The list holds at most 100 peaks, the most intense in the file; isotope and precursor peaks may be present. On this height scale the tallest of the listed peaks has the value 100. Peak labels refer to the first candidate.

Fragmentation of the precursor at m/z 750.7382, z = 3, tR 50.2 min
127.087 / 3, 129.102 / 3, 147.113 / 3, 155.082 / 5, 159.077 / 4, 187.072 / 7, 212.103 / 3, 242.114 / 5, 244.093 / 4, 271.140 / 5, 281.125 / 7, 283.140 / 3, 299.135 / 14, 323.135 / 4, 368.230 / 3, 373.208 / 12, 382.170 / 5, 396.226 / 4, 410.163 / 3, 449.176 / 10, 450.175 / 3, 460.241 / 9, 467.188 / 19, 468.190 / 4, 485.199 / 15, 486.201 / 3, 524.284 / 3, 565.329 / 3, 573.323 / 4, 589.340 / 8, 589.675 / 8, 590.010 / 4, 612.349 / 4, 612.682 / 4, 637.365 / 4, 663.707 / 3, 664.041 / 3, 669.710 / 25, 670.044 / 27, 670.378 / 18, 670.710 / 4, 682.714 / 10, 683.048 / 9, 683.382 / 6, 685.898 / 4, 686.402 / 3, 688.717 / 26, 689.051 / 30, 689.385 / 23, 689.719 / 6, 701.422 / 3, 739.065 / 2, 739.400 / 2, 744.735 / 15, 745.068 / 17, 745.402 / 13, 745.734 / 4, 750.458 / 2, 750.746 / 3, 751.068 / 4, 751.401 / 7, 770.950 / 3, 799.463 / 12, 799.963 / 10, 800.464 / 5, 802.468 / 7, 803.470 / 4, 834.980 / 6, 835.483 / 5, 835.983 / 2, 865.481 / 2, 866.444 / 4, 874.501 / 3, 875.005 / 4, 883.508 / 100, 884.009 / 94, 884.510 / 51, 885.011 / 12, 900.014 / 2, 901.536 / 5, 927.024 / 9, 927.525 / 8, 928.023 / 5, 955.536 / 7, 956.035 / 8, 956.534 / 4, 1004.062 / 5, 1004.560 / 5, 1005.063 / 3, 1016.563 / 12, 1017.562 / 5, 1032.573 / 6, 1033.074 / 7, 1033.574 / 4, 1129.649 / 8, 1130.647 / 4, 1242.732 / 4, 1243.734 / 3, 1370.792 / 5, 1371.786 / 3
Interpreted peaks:
| m/z | ion |
|---|---|
| 147.11 | y1+ |
| 373.21 | y3+ |
| 460.24 | y4+ |
| 573.32 | y5+ |
| 701.42 | y6+ |
| 802.47 | y7+ |
| 901.54 | y8+ |
| 1016.56 | y9+ |
| 1129.65 | y10+ |
| 565.33 | y10++ |
| 1242.73 | y11+ |
| 1370.79 | y13+ |
| 685.90 | y13++ |
| 770.95 | y15++ |
| 799.46 | y16++ |
| 834.98 | y17++ |
| 883.51 | y18++ |
| 927.02 | y19++ |
| 955.54 | y20++ |
| 1004.06 | y21++ |
| 669.71 | y21+++ |
| 1032.57 | y22++ |
| 688.72 | y22+++ |
| 187.07 | b2+ |
| 244.09 | b3+ |
| 485.20 | b6+ |
| 129.10 | y1-H2O+ |
| 874.50 | y18-H2O++ |
| 323.14 | b4-H2O+ |
| 467.19 | b6-H2O+ |
| 159.08 | a2+ |
| 744.74 | parent-H2O+++ |
| 127.09 | int GP-CO |
| 155.08 | int GP |
| 212.10 | int GPG |
| 242.11 | int PGS |
| 283.14 | int PAGG |
| 299.14 | int GPGS |
| 396.23 | int PAGGL |
| 468.19 | b6-H2O+ M+1 |
| 486.20 | b6+ M+1 |
| 670.04 | y21+++ M+1 |
| 670.38 | y21+++ M+2 |
| 670.71 | y21+++ M+3 |
| 686.40 | y13++ M+1 |
| 689.05 | y22+++ M+1 |
| 689.39 | y22+++ M+2 |
| 689.72 | y22+++ M+3 |
| 745.07 | parent-H2O+++ M+1 |
| 745.40 | parent-H2O+++ M+2 |
| 745.73 | parent-H2O+++ M+3 |
| 799.96 | y16++ M+1 |
| 800.46 | y16++ M+2 |
| 803.47 | y7+ M+1 |
| 835.48 | y17++ M+1 |
| 835.98 | y17++ M+2 |
| 875.01 | y18-H2O++ M+1 |
| 884.01 | y18++ M+1 |
| 884.51 | y18++ M+2 |
| 885.01 | y18++ M+3 |
| 927.53 | y19++ M+1 |
| 928.02 | y19++ M+2 |
| 956.04 | y20++ M+1 |
| 956.53 | y20++ M+2 |
| 1004.56 | y21++ M+1 |
| 1005.06 | y21++ M+2 |
| 1017.56 | y9+ M+1 |
| 1033.07 | y22++ M+1 |
| 1033.57 | y22++ M+2 |
| 1130.65 | y10+ M+1 |
| 1243.73 | y11+ M+1 |
| 1371.79 | y13+ M+1 |
Candidate: GEGPGSPAGGLGALLDVTKLSPEK
Confidence: 99%
Modified residues: none; Monoisotopic mass: 2249.1903 Da; Share of listed intensity explained: 86%; Bonds covered: 19 of 23; Measured neutral mass: 2249.193 Da; Order not shown by the fragments: G1-E2, G10-L11, G12-A13, P22-E23

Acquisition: The fragments were produced by HCD. Source: synthetic peptides.